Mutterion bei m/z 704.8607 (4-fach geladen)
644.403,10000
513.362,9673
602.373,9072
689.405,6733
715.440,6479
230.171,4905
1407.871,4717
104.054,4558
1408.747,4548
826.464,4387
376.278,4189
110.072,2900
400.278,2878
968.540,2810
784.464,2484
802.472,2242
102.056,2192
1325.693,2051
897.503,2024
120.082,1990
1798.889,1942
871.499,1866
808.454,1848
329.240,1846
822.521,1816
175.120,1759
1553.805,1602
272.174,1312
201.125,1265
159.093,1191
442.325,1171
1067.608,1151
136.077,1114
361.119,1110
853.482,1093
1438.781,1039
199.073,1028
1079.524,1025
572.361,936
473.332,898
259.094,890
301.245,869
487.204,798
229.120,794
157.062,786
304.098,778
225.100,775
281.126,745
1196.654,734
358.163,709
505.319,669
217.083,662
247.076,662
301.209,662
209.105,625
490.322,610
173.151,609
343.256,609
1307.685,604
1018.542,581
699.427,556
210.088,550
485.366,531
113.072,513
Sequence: [TMT6plex]-VALMASSEGGMDIEEVAAHSPEK[TMT6plex] [firm, 99%]
PTMs: a TMT 6/10/11-plex tag on the N-terminus and a TMT 6/10/11-plex tag on K23
Chemical formula: C114[13C]8H200N28[15N]2O41S2
Share of listed intensity explained: 78%
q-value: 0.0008
Protein: Succinate--CoA ligase [ADP-forming] subunit beta (sucC, Q0KE75)
Protein positions: 121-143
Organism: Cupriavidus necator
Precursor neutral mass: 2815.414 Da
What each peak is: b4 = 644.403 | b3 = 513.362 | y3 = 602.373 | y4 = 689.405 | b5 = 715.440 | cleaved tag = 230.171 | imm. M = 104.054 | y5 = 826.464 | y1 = 376.278 | imm. H = 110.072 | b2 = 400.278 | y7 = 968.540 | b6-H2O = 784.464 | b6 = 802.472 | imm. E = 102.056 | y10 = 1325.693 | y6 = 897.503 | y15 = 1798.889 | b7-H2O = 871.499 | y5-H2O = 808.454 | b1 = 329.240 | y12 = 1553.805 | int DI-CO = 201.125 | y8 = 1067.608 | int GGMD = 361.119 | y11 = 1438.781 | int SE-H2O = 199.073 | int EE = 259.094 | a1 = 301.245 | int DIEE = 487.204 | int DI = 229.120 | int GMD = 304.098 | int HS = 225.100 | y9 = 1196.654 | int DIE = 358.163 | y2 = 505.319 | int SE = 217.083 | int MD = 247.076 | int AH = 209.105 | y10-H2O = 1307.685 | b8 = 1018.542 | a3 = 485.366

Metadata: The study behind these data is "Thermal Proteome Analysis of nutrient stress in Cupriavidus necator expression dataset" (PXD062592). Organism: Cupriavidus necator H16. Protein digestion was performed with trypsin. Mass spectrometer: Q Exactive. Peaks come from MaxQuant's processed lists, in which most multiply charged fragments are given as 1+.